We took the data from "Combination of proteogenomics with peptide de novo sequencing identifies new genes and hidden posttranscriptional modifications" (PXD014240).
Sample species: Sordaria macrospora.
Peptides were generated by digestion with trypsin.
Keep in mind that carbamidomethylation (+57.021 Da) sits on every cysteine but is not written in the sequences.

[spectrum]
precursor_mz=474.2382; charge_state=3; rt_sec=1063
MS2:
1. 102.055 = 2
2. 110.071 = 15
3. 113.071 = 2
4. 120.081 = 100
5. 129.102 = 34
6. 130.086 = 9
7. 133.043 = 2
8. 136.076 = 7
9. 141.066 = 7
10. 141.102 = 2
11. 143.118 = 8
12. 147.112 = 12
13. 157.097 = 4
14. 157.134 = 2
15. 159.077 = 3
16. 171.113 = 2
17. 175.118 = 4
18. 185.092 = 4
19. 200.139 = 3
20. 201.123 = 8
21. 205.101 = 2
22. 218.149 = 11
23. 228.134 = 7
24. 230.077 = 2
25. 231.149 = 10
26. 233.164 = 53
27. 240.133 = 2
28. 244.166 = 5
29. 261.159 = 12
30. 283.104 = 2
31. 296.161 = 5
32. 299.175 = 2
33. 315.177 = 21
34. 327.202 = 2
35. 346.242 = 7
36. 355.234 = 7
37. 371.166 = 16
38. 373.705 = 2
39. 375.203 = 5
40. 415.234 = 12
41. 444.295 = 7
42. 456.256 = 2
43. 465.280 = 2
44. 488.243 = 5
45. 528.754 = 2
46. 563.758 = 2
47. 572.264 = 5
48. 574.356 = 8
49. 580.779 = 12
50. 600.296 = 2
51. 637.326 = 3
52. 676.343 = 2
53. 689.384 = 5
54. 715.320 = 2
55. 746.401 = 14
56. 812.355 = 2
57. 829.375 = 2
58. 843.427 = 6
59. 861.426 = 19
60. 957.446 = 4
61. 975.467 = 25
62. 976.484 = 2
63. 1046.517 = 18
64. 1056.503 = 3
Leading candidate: FLNANDGDVEKAK
Est. probability: 90%
Modifications: none
Theoretical neutral mass: 1419.6994 Da
Precursor mass error: -4.7 ppm
Explained intensity: 69%
Taxon: Sordaria macrospora
Stretches of unproven order: V9-E10
Peaks accounted for: imm. F at 120.081, a2 at 233.164, y1-H2O at 129.102, y9 at 975.467, y8 at 861.426, y10 at 1046.517, y7 at 746.401, y11²⁺ at 580.779, b2 at 261.159, y1 at 147.112, y2 at 218.149, y1-NH3 at 130.086, y5 at 574.356, y2-NH3 at 201.123, y3 at 346.242, int. LN at 228.134, y8-H2O at 843.427, y9²⁺ at 488.243, b3 at 375.203, y6 at 689.384, y11-NH3²⁺ at 572.264, y9-H2O at 957.446, y12²⁺ at 637.326, y2-H2O at 200.139, y7²⁺ at 373.705, int. ND at 230.077, imm. E at 102.055